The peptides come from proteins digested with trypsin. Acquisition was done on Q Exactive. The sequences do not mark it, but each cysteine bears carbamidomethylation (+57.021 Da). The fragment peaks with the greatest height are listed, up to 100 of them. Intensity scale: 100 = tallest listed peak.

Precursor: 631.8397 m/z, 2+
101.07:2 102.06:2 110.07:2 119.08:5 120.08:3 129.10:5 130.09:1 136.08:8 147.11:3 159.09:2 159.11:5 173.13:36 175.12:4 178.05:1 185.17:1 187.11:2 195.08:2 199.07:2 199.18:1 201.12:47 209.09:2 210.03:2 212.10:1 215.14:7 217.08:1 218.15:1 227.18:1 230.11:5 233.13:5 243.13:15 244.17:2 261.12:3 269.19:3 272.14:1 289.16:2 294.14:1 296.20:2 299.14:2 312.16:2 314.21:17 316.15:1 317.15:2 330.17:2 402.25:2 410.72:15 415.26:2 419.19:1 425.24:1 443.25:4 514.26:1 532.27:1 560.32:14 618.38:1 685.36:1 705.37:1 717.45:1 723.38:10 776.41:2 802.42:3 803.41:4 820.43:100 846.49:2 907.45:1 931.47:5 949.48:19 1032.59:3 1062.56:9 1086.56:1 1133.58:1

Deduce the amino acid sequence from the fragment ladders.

The precursor is at m/z 631.8397, its charge is 2+, and its neutral mass is 1261.665 Da.

y series | from C-terminus | start H2O + H+ (19.018):
y1 175.12: +156.10 = R
y2 289.16: +114.04 = N
y3 402.25: +113.09 = L/I
y5 560.32: +158.07 = maybe A + S, or G + T; order not shown
y6 723.38: +163.06 = Y
y7 820.43: +97.05 = P
y8 949.48: +129.05 = E
y9 1062.56: +113.08 = L/I
Mass difference, last y ion to MH+: 200.11 = maybe L/I + S, or T + V; order not shown

For the b series, read from the N-terminus and start from a proton (1.007):
b2 201.12: +200.11 = maybe L/I + S, or T + V; order not shown
b3 314.21: +113.09 = L/I
b4 443.25: +129.04 = E

That gives <gap 200.11>LEPY<gap 158.07>LNR; these steps do not settle the rest. L is written for L/I.

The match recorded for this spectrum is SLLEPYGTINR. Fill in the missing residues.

SL weighs 200.116, for the gap of 200.11.
GT weighs 158.069, for the gap of 158.07.
Total: 1261.667 Da calculated, 1261.665 Da from the precursor.

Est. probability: 0.99
Peak annotations: {"y1": 175.12, "y2": 289.16, "y3": 402.25, "y5": 560.32, "y6": 723.38, "y7": 820.43, "y7^2": 410.72, "y8": 949.48, "y9": 1062.56, "b2": 201.12, "b3": 314.21, "b4": 443.25, "y2-NH3": 272.14, "y6-H2O": 705.37, "y7-H2O": 802.42, "y7-NH3": 803.41, "y8-H2O": 931.47, "b3-H2O": 296.20, "b4-H2O": 425.24, "b6-H2O": 685.36, "a2": 173.13, "a4": 415.26, "internal LL-CO": 199.18, "internal TI": 215.14, "internal LL": 227.18, "internal PY-CO": 233.13, "internal LE": 243.13, "internal PY": 261.12, "internal PYGT": 419.19, "E immonium": 102.06, "Y immonium": 136.08}